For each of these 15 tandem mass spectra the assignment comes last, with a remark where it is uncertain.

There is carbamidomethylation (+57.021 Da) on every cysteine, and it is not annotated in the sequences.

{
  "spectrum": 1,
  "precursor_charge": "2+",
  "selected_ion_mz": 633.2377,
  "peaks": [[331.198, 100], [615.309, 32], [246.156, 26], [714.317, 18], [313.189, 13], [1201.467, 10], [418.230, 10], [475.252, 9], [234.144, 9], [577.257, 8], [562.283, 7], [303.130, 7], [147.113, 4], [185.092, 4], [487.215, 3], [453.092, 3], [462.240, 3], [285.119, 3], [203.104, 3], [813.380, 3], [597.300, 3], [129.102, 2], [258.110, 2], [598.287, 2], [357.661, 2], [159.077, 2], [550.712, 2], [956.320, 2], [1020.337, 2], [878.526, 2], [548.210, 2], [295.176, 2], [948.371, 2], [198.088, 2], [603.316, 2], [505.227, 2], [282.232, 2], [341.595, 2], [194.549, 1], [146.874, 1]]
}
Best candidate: no reliable match
Measured neutral mass: 1264.461 Da

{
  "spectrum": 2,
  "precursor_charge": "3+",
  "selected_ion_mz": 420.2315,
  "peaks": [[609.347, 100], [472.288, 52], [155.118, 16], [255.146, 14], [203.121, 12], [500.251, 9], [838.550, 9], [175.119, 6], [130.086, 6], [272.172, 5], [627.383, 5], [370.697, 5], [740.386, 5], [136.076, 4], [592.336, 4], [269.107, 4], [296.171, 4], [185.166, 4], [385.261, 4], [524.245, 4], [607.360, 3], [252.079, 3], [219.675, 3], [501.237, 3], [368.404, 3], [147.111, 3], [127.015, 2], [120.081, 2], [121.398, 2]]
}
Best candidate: no peptide assigned
Measured neutral mass: 1257.673 Da

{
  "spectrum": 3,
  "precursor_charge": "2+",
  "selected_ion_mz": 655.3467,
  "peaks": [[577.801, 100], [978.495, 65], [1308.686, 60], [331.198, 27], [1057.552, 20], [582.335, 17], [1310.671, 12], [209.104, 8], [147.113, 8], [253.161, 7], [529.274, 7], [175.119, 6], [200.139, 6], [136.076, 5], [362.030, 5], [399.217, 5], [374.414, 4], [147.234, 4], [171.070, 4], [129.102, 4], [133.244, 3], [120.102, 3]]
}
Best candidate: unknown
Measured neutral mass: 1308.679 Da

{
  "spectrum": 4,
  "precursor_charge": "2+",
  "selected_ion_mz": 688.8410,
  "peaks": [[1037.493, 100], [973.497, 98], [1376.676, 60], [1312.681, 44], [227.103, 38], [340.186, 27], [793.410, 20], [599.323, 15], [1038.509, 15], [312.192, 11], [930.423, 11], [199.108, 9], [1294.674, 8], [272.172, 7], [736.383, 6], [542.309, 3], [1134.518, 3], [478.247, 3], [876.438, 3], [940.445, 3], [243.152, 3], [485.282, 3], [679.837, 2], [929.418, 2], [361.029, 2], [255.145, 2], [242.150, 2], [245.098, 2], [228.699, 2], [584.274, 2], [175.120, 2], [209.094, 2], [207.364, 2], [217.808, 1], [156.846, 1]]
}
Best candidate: unassigned
Measured neutral mass: 1375.667 Da

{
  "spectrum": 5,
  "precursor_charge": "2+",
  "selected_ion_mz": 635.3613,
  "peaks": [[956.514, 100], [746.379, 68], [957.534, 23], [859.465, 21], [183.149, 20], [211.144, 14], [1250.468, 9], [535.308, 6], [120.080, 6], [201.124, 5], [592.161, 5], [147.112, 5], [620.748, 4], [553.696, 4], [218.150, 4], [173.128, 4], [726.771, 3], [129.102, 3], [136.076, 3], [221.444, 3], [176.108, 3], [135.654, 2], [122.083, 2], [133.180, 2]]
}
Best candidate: LSLPLGGGESALR, probable, 90%
Theoretical neutral mass: 1268.7089 Da
Bonds covered: 4 of 12
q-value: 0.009
Measured neutral mass: 1268.708 Da
Assignments: [(746.379, "y8"), (859.465, "y9"), (956.514, "y10"), (535.308, "y11^2"), (201.124, "b2"), (173.128, "a2"), (183.149, "internal LP-CO"), (211.144, "internal LP")]

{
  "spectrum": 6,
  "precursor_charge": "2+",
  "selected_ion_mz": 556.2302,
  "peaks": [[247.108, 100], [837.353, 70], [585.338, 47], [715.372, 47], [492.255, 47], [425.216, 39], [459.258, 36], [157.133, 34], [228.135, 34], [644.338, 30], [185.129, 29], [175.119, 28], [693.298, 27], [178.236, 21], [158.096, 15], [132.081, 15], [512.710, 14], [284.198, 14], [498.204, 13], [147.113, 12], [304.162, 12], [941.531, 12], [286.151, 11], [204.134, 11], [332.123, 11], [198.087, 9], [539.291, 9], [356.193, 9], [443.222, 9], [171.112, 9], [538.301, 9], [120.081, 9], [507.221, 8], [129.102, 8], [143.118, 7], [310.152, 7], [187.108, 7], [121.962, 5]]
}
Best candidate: not identified
Measured neutral mass: 1110.446 Da

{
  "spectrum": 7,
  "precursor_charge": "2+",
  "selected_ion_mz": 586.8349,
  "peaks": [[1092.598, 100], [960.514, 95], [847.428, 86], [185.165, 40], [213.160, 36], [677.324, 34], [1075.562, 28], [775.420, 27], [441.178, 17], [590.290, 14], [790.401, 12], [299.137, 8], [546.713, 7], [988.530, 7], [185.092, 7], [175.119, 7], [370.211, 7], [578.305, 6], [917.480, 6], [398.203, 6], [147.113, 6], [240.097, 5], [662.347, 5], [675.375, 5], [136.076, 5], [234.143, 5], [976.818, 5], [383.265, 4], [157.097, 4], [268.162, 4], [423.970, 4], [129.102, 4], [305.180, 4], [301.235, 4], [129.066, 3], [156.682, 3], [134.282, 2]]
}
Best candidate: no peptide assigned
Measured neutral mass: 1171.655 Da

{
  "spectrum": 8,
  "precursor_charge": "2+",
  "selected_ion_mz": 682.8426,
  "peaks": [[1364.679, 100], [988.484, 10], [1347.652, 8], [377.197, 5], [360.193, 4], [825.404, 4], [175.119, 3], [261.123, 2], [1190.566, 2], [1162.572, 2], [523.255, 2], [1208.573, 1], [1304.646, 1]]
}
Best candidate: no reliable match
Measured neutral mass: 1363.671 Da

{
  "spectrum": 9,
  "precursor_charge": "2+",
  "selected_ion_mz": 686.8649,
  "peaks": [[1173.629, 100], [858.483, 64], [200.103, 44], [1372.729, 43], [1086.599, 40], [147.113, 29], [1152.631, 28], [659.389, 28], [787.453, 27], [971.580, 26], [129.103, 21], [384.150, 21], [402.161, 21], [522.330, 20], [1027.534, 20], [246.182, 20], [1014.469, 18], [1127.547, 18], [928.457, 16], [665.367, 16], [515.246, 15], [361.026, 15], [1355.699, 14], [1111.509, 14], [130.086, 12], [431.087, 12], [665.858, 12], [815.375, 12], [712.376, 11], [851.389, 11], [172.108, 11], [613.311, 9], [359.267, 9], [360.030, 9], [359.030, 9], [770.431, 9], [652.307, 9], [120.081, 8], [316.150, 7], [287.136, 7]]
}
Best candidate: unidentified
Measured neutral mass: 1371.715 Da

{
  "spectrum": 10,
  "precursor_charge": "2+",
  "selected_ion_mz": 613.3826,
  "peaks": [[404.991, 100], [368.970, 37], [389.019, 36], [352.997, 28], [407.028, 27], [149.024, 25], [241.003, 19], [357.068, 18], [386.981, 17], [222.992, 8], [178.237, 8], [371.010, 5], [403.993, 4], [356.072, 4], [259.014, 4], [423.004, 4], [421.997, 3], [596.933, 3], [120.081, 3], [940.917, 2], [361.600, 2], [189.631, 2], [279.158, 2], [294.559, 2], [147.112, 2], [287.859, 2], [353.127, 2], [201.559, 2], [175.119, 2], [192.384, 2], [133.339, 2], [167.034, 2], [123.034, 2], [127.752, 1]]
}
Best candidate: none found
Measured neutral mass: 1224.751 Da

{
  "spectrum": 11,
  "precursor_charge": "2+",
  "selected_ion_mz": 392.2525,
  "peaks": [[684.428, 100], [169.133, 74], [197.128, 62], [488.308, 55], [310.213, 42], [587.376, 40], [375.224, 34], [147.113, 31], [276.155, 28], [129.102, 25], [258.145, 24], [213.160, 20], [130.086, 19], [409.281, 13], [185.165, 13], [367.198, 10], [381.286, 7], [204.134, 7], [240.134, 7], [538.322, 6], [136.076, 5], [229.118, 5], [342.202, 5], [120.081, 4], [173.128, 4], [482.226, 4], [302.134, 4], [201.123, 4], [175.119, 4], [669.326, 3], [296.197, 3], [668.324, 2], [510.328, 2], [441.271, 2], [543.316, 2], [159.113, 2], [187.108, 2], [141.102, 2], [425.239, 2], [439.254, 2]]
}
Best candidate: VPVIVEK, probable, 95%
Theoretical neutral mass: 782.4902 Da
Bonds covered: 6 of 6
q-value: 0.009
Measured neutral mass: 782.490 Da
Assignments: [(147.113, "y1"), (276.155, "y2"), (375.224, "y3"), (488.308, "y4"), (587.376, "y5"), (684.428, "y6"), (197.128, "b2"), (296.197, "b3"), (409.281, "b4"), (129.102, "y1-H2O"), (130.086, "y1-NH3"), (258.145, "y2-H2O"), (169.133, "a2"), (381.286, "a4"), (185.165, "internal VI-CO"), (201.123, "internal VE-CO"), (213.160, "internal VI"), (229.118, "internal VE"), (310.213, "internal PVI"), (342.202, "internal IVE"), (441.271, "internal VIVE"), (538.322, "internal PVIVE")]

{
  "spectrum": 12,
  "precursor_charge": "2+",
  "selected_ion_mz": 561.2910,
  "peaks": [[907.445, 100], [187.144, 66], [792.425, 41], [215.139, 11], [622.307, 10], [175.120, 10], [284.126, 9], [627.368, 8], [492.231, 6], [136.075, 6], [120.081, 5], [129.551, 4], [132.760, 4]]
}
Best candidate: TLDGIWNFR, probable, 85%
Theoretical neutral mass: 1120.5665 Da
Bonds covered: 4 of 8
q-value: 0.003
Measured neutral mass: 1120.567 Da
Assignments: [(175.120, "y1"), (622.307, "y4"), (792.425, "y6"), (907.445, "y7"), (215.139, "b2"), (187.144, "a2"), (120.081, "Imm-F")]

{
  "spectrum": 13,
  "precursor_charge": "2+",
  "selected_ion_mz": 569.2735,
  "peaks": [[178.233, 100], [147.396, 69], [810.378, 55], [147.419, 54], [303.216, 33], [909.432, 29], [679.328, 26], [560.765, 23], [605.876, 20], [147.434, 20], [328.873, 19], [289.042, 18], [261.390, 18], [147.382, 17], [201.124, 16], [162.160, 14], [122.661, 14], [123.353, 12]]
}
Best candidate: EVVMCTDKR, uncertain, 60%
Measured neutral mass: 1136.532 Da
Assignments: [(303.216, "y2"), (679.328, "y5"), (909.432, "y7"), (201.124, "a2"), (560.765, "parent-NH3^2")]

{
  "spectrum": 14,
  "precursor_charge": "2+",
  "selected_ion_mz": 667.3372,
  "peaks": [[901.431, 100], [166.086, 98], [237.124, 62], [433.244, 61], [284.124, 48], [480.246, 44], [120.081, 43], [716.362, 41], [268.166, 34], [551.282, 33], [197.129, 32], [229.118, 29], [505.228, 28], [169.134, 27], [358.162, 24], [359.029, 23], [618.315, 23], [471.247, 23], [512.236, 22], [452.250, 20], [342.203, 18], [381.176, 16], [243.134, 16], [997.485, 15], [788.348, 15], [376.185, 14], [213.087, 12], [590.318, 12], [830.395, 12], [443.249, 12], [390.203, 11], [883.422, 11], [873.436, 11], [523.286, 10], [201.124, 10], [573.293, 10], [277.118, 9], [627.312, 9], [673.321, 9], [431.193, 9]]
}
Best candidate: no reliable match
Measured neutral mass: 1332.660 Da

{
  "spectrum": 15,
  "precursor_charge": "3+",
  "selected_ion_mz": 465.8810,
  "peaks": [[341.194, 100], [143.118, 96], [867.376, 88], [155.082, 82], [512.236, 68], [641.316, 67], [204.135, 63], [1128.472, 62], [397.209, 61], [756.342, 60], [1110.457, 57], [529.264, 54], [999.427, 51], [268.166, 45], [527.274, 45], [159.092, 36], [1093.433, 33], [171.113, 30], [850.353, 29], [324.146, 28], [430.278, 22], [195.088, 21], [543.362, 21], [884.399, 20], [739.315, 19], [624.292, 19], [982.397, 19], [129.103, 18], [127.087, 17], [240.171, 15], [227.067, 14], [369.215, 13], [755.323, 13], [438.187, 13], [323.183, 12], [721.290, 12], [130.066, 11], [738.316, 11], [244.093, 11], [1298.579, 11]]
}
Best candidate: no peptide assigned
Measured neutral mass: 1394.621 Da

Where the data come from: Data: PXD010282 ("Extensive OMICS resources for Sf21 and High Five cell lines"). The study covers Spodoptera frugiperda and Trichoplusia ni. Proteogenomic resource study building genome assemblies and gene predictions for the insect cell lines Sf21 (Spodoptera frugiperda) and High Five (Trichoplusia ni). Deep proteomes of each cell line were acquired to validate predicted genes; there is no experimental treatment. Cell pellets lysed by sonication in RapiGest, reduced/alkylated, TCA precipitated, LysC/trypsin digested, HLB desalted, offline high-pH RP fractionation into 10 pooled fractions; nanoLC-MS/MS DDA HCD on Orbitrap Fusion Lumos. Cleaved with trypsin. Note that fragments of known charge are reported as if singly charged.